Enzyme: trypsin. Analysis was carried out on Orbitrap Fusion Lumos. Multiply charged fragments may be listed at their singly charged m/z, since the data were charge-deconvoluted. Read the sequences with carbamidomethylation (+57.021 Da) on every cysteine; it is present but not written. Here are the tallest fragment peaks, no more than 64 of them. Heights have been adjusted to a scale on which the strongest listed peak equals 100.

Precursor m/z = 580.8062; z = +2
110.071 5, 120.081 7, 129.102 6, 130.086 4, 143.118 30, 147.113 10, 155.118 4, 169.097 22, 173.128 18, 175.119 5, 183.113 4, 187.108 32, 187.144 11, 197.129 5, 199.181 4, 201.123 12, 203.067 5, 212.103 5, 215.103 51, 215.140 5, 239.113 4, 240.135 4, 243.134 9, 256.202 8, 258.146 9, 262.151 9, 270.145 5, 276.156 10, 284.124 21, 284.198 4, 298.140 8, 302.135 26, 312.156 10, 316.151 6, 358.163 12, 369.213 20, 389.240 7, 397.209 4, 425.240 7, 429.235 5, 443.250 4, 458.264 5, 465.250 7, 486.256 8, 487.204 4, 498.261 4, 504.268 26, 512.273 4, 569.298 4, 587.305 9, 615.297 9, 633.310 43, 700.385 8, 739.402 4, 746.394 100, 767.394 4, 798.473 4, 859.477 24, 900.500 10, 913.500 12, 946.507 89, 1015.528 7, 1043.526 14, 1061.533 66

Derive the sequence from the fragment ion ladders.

At charge 2+, a precursor m/z of 580.8062 gives a neutral mass of 1159.598 Da.

y ions: C-terminus first, starting mass water plus a proton (19.018):
y1 147.113: +128.095 = K
y2 276.156: +129.043 = E
y3 389.240: +113.084 = L/I
y4 504.268: +115.028 = tentatively D
y5 633.310: +129.042 = E
y6 746.394: +113.084 = L/I
y7 859.477: +113.083 = L/I
y8 946.507: +87.030 = S
y9 1061.533: +115.026 = D
Spacing between the final y ion and MH+: 99.07 = V

b series, N-terminal end first, starting from the mass of a proton (1.007):
b2 215.103: +214.096 = maybe D + V; order not shown
b3 302.135: +87.032 = S

Partial sequence: VDSLLE{115.028}LEK. L is written for L/I.

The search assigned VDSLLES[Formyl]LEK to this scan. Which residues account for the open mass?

The gap of 115.028 is S[Formyl], calculated 115.027.
The whole peptide comes to 1159.597 Da, against 1159.598 measured.

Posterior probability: 90%
Ions assigned:
y6+ 746.394
y8+ 946.507
y9+ 1061.533
b2+ 215.103
y5+ 633.310
a2+ 187.108
b3+ 302.135
y4+ 504.268
y7+ 859.477
b3-H2O+ 284.124
int. SL-CO 173.128
y9-H2O+ 1043.526
int. SL 201.123
int. LES[Formyl] 358.163
y2+ 276.156
y1+ 147.113
int. LE 243.134
y5-H2O+ 615.297
y2-H2O+ 258.146
int. DSL-H2O 298.140
y4-H2O+ 486.256
y8-NH3++ 465.250
y3+ 389.240
int. DSL 316.151
y1-H2O+ 129.102
int. DS 203.067
int. LE-CO 215.140
int. DSLL 429.235
b4-H2O+ 397.209
int. SLLE 443.250
y1-NH3+ 130.086
int. SL-H2O 183.113
int. ES[Formyl]LE 487.204